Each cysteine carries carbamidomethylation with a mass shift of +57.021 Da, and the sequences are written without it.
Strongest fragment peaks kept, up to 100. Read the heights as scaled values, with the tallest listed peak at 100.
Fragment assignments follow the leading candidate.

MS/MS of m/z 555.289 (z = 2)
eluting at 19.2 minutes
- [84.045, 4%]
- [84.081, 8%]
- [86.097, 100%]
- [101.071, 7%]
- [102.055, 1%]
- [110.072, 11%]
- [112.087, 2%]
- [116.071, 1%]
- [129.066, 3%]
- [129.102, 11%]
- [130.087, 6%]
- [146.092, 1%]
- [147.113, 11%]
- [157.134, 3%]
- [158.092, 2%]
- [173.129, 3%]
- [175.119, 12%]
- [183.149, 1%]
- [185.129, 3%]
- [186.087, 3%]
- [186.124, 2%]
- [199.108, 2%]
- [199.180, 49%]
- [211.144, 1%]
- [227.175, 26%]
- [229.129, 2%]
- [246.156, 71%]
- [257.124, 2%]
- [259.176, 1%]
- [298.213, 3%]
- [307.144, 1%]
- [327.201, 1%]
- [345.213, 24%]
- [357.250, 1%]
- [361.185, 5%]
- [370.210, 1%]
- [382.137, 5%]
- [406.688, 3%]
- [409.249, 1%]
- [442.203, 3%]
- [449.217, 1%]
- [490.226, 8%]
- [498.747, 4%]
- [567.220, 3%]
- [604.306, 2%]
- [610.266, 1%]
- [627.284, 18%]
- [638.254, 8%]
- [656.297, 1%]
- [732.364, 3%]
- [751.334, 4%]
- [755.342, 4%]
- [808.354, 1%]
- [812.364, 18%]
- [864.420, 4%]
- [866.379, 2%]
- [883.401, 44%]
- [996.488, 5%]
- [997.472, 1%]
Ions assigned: 175.119 -> y1; 246.156 -> y2; 361.185 -> y3; 490.226 -> y4; 627.284 -> y5; 755.342 -> y6; 812.364 -> y7; 406.688 -> y7++; 883.401 -> y8; 442.203 -> y8++; 996.488 -> y9; 498.747 -> y9++; 227.175 -> b2; 298.213 -> b3; 864.420 -> b8; 158.092 -> y1-NH3; 229.129 -> y2-NH3; 866.379 -> y8-NH3; 732.364 -> b7-NH3; 199.180 -> a2; 129.066 -> internal AG; 157.134 -> internal LA-CO; 185.129 -> internal LA; 186.087 -> internal GQ; 257.124 -> internal AGQ; 370.210 -> internal LAGQ; 382.137 -> internal HED; 84.045 -> E-H2O immonium; 86.097 -> L/I immonium; 101.071 -> Q immonium; 102.055 -> E immonium; 110.072 -> H immonium; 112.087 -> R-NH3 immonium
Proposed sequence: ILAGQHEDAR - confident
Modifications: none
Calculated monoisotopic mass: 1108.5625 Da
From protein: Protein Shroom3 (SHROOM3, Q8TF72)
Position in protein: 1883-1892

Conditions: The material is from Homo sapiens. Sample conditions: material: cell line; strain: OVKATE. The proteins had been digested by trypsin. Spectra were acquired by HCD fragmentation.